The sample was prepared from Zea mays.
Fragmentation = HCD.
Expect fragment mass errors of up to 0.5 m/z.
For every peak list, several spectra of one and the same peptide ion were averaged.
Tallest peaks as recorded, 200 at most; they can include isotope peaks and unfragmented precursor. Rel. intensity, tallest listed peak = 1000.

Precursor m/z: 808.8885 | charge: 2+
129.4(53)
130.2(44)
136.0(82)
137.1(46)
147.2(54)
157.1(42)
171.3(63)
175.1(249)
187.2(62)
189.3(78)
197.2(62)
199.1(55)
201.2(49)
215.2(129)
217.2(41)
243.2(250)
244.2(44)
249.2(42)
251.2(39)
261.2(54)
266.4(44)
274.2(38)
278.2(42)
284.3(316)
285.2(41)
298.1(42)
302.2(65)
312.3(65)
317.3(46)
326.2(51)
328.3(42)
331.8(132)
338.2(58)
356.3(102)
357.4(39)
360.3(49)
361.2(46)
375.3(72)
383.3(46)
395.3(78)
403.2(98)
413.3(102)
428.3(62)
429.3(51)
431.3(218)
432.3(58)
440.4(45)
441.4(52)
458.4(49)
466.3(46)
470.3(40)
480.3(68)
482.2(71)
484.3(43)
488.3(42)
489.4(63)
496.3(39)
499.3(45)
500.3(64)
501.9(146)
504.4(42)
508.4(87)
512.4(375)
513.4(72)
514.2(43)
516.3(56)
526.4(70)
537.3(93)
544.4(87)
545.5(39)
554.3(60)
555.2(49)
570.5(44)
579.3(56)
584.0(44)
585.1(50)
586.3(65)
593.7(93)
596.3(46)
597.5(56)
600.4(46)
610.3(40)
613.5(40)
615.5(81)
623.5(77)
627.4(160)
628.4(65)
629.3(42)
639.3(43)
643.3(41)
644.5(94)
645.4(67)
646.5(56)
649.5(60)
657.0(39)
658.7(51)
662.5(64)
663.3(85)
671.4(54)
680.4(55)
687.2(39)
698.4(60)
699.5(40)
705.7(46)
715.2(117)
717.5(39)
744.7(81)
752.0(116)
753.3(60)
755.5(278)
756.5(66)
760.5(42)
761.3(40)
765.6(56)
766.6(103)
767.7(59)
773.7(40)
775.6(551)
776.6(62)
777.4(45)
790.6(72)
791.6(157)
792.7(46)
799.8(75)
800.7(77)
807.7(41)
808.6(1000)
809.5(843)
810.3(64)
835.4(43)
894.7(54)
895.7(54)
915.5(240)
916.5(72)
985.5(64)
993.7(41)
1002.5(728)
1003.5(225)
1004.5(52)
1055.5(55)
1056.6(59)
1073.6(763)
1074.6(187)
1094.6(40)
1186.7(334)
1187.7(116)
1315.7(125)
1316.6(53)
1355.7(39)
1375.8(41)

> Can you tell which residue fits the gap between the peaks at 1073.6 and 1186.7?
Gap 113.1: leucine or isoleucine (L/I), residue mass 113.1.

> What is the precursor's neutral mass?
Take the m/z, subtract 1.00728, multiply what remains by 2, and you get 1615.762 Da.

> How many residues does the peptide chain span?
15 residues in total.

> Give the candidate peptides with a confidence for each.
{"STLELASC[Carbamidomethyl]GADHTVR": "99%"}

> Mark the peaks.
mz,ion
175.1,y1
189.3,b2
284.3,b3-H2O
302.2,b3
375.3,y3
413.3,b4-H2O
431.3,b4
432.3,b4+i
501.9,y9^2
512.4,y4
513.4,y4+i
526.4,b5-H2O
537.3,y10^2
544.4,b5
545.5,b5+i
597.5,b6-H2O
610.3,y5-NH3
615.5,b6
627.4,y5
628.4,y5+i
680.4,y6-H2O
698.4,y6
715.2,y13^2
755.5,y7
756.5,y7+i
915.5,y8
916.5,y8+i
985.5,y9-NH3
1002.5,y9
1003.5,y9+i
1055.5,y10-H2O
1056.6,y10-NH3
1073.6,y10
1074.6,y10+i
1186.7,y11
1187.7,y11+i
1315.7,y12
1316.6,y12+i